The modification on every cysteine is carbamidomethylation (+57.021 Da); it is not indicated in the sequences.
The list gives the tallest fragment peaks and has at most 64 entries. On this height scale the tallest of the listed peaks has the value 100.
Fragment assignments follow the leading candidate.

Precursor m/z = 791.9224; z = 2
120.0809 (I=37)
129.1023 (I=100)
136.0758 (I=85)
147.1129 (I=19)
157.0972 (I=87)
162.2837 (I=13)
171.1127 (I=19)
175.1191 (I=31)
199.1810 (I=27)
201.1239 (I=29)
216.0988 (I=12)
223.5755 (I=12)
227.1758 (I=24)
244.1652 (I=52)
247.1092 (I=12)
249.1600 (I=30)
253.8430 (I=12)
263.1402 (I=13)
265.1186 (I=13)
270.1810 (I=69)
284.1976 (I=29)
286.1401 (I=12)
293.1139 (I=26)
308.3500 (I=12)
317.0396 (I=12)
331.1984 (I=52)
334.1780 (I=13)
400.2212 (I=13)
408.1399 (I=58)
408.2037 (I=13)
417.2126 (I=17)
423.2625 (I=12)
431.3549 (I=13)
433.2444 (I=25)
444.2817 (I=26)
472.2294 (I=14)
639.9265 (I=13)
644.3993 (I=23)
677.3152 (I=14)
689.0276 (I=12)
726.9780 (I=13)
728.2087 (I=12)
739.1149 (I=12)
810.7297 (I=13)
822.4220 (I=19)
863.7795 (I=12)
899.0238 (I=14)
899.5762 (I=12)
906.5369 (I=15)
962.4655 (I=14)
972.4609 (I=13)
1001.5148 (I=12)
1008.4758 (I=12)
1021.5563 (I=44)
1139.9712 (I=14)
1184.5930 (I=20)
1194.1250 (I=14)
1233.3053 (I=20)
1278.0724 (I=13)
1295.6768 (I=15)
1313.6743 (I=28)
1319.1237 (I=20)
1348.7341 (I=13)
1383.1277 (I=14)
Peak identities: y1 = 147.1129 | y2 = 244.1652 | y3 = 331.1984 | y4 = 444.2817 | y6 = 644.3993 | y8 = 906.5369 | y9 = 1021.5563 | y11 = 1313.6743 | b1 = 157.0972 | b2 = 270.1810 | b3 = 433.2444 | b5 = 677.3152 | b8-H2O = 1008.4758 | a1 = 129.1023 | int IL-CO = 199.1810 | int SI = 201.1239 | int IL = 227.1758 | int YV = 263.1402 | int YE-CO = 265.1186 | int YE = 293.1139 | int YED = 408.1399 | Y immonium = 136.0758
Top hit: [Carbamyl]-LIYEDYVSILSPK (99%)
Modified residues: carbamylation on the N-terminus; Explained intensity: 56%; Protein match: Regulator of G-protein signaling 19 (RGS19, P49795); Location: 141-153; Neutral mass: 1581.830 Da

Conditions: The sample analysed here came from Homo sapiens. Conditions of this sample: clinical group: histologically normal; time: adult; material: monocytes; extract: basic reversed-phase peptide fractionation; method: basic reversed-phase fractionation, LTQ Orbitrap Elite; fraction: 04. The peptides result from digestion with trypsin. Fragmentation method: HCD.